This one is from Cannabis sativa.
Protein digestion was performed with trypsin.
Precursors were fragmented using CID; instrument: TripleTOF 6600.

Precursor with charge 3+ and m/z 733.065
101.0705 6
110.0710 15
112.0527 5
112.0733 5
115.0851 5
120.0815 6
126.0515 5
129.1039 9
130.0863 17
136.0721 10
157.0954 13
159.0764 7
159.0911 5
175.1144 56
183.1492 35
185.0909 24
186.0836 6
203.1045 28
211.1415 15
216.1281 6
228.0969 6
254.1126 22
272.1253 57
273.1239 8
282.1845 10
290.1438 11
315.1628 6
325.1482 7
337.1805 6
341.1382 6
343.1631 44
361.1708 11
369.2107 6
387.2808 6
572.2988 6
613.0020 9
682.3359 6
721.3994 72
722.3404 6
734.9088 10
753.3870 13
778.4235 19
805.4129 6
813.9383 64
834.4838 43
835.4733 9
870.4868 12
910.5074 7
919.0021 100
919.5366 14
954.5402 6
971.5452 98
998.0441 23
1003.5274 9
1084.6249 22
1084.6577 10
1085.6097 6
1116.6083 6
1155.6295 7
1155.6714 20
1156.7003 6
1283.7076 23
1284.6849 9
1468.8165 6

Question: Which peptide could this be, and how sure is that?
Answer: TTSAPIASGQQALHIGNYIVR
Posterior probability: 99%
Close rivals: none found

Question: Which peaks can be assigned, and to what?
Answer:
101.07: Imm-Q
110.07: Imm-H
159.08: int(SA)
185.09: b2-H2O
203.10: b2
272.13: b3-H2O
282.18: int(API)
343.16: b4-H2O
361.17: b4
721.40: y6
734.91: y13 2+
778.42: y14 2+
805.41: y15-NH3 2+
813.94: y15 2+
834.48: y7
870.49: y16 2+
910.51: y17-NH3 2+
919.00: y17 2+
954.54: y18 2+
971.55: y8
998.04: y19 2+
1003.53: b20-NH3 2+
1084.62: y9
1155.67: y10
1283.71: y11
1468.82: y13

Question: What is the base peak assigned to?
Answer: m/z 919.0021 is due to y17 2+, that is, the last 17 residues (PIASGQQALHIGNYIVR), charge 2+.

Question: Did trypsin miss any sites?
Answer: Missed cleavages: none.

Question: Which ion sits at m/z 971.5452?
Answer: m/z 971.5452, ion y8, the last 8 residues (HIGNYIVR), charge 1+.

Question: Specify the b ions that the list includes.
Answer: b2 and b4.